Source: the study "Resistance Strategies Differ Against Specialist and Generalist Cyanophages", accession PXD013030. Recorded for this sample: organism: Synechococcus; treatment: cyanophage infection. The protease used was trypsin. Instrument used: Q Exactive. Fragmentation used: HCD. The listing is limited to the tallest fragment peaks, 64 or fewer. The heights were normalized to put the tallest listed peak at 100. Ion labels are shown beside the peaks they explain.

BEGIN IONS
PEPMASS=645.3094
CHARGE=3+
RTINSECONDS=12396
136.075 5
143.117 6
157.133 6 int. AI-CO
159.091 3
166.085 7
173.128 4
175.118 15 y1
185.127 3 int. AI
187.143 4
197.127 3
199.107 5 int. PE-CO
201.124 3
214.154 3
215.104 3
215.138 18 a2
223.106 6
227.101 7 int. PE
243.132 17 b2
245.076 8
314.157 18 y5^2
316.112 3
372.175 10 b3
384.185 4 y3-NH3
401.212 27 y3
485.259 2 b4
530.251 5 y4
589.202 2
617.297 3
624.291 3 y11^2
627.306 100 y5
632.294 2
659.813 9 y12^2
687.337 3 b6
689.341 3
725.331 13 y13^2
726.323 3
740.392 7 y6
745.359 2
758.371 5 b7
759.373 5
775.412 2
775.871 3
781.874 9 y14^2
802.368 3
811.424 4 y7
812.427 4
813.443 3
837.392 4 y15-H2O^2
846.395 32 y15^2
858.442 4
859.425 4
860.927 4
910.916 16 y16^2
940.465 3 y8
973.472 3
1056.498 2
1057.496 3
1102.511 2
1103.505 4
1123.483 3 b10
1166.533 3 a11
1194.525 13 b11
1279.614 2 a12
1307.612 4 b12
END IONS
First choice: IEELMAAVDEAIPEPER + a sodium ion in place of a proton (+21.982 Da) (site open)
Estimated confidence: 0.90
Measured neutral mass: 1932.906 Da